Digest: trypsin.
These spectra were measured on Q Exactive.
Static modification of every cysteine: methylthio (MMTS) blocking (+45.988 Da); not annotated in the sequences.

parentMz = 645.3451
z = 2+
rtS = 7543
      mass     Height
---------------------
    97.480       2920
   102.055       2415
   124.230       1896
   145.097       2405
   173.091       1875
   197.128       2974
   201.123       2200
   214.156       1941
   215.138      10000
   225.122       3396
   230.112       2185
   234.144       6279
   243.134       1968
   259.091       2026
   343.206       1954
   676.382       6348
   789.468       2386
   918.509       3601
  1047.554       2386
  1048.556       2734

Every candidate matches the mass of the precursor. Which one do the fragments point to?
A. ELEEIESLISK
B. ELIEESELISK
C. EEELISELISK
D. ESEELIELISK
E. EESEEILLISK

The peptide is ELEEIESLISK (A). A count of matched b and y ions gives 6 for A, 4 for B, 4 for C, 1 for D and 2 for E.

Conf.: 99%
Interpreted peaks: {"102.055": "a1", "201.123": "internal SL", "215.138": "a2", "225.122": "b2-18", "234.144": "y2", "243.134": "b2", "259.091": "internal EE", "676.382": "y6", "789.468": "y7", "918.509": "y8", "1047.554": "y9", "1048.556": "y9+i"}